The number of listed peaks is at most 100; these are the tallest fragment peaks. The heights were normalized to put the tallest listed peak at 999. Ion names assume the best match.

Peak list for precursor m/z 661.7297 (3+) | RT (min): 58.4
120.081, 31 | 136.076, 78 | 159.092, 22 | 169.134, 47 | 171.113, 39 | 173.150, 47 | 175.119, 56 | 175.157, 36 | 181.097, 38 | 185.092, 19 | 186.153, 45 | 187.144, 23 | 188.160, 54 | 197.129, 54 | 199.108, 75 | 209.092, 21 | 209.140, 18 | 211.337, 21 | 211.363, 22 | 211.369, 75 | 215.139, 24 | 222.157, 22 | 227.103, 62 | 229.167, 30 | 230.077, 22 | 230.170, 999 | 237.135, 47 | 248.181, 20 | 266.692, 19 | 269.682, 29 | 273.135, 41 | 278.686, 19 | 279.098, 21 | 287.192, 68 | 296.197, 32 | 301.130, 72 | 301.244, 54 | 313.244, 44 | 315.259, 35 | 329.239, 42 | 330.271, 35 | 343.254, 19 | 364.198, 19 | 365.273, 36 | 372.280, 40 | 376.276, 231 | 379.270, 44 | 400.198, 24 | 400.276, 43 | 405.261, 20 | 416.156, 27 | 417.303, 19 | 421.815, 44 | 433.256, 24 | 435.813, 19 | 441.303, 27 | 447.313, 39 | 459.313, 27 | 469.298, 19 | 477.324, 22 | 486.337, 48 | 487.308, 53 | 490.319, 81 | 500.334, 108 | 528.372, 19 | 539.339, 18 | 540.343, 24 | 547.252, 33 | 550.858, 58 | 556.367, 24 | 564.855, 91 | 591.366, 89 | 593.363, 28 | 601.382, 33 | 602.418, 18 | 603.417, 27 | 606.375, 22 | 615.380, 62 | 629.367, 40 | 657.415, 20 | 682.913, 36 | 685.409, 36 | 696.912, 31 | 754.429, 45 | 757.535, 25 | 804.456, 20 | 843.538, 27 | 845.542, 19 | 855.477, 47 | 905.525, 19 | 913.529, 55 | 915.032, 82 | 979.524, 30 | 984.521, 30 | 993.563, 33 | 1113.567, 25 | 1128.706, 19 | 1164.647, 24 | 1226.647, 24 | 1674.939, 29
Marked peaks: 376.28: y1+, 490.32: y2+, 591.37: y3+, 754.43: y4+, 855.48: y5+, 984.52: y6+, 1113.57: y7+, 1226.65: y8+, 287.19: b1+, 400.28: b2+, 757.54: b3+, 379.27: b3++, 435.81: b4++, 500.33: b5++, 1128.71: b6+, 564.86: b6++, 615.38: b7++, 696.91: b8++, 804.46: b10++, 606.38: b7-H2O++, 372.28: a2+, 136.08: Y immonium, 230.17: cleaved tag
Leading candidate: [TMT6plex]-GLK[TMT6plex]LEETYTNK[TMT6plex]
Confidence: 99%
Close rivals: nothing close
Modifications: a TMT 6/10/11-plex tag on the N-terminus, a TMT 6/10/11-plex tag on K3 and a TMT 6/10/11-plex tag on K11 | Molecular formula: C81[13C]12H154N17[15N]3O26 | Precursor error: +0.8 ppm | Explained intensity: 46% | Species: Mus musculus | Observed mass: 1982.167 Da | Residues whose order the peaks leave open: none

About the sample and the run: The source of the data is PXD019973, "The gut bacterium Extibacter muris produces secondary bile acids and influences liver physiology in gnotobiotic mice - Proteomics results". Source species: Mus musculus. The sample: material: liver. Proteolytic enzyme: trypsin. MS instrument: Q Exactive HF.